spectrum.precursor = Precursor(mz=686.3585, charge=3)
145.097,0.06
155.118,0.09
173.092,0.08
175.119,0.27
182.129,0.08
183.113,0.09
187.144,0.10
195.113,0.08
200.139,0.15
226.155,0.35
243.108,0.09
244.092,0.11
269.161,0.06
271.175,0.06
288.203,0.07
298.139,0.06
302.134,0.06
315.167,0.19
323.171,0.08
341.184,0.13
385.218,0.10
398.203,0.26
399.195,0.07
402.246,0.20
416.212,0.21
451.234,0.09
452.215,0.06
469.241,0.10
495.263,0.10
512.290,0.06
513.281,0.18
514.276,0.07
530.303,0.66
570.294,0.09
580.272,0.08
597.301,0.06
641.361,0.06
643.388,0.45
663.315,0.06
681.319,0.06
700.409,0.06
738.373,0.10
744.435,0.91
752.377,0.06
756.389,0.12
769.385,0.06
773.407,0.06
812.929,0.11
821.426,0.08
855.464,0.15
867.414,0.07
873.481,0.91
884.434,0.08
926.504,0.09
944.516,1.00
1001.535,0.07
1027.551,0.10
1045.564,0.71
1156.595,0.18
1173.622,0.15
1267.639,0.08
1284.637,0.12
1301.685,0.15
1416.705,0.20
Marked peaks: 145.097 is int(TA-CO), 173.092 is int(TA), 175.119 is y1, 182.129 is b2-H2O, 183.113 is b2-NH3, 200.139 is b2, 226.155 is int(PK), 243.108 is int(QN), 244.092 is int(DQ), 271.175 is y2-NH3, 288.203 is y2, 298.139 is b3-NH3, 302.134 is int(TAE), 315.167 is b3, 341.184 is int(PKD), 385.218 is y3-NH3, 398.203 is b4-H2O, 402.246 is y3, 416.212 is b4, 469.241 is int(PKDQ), 512.290 is y4-H2O, 513.281 is y4-NH3, 514.276 is y9-H2O 2+, 530.303 is y4, 597.301 is int(PKDQQ), 641.361 is b6, 643.388 is y5, 738.373 is b7-H2O, 744.435 is y6, 756.389 is b7, 821.426 is y14 2+, 855.464 is y7-H2O, 867.414 is b8-NH3, 873.481 is y7, 926.504 is y8-H2O, 944.516 is y8, 1027.551 is y9-H2O, 1045.564 is y9, 1156.595 is y10-NH3, 1173.622 is y10, 1301.685 is y11, 1416.705 is y12
Match: KADTPKDQQTAETIQNIR
Conf.: very high
Molecular formula: C85H145N27O32; Mass error: -0.6 ppm; Share of listed intensity explained: 84%; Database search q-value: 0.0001; Source protein: 60S ribosomal protein L13 (MMYC01_210216, A0A175VQB2); Residues: 134-151; Taxon: Madurella mycetomatis; Order not shown by the fragments: K1-A2, P5-K6

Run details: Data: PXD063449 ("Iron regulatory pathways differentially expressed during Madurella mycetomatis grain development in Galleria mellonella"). In terms of species, the sample is from Madurella mycetomatis. Mycelia grown 7 days in iron-deplete medium, ground in liquid nitrogen, SDS lysis, FASP tryptic digest; 250 ng peptides on Dionex RSLCnano with Q Exactive, 2 h 13 min gradient, Top15 DDA; Proteome Discoverer search. Experimental condition: strain: MM55; material: mycelia; treatment: iron limitation; time: 7 days; medium: iron-deplete yeast nitrogen base with glucose and glutamine, pH 6.5; extract: SDS lysate, FASP tryptic digest. The peptides come from proteins digested with trypsin. Instrument: Q Exactive; fragmentation: HCD.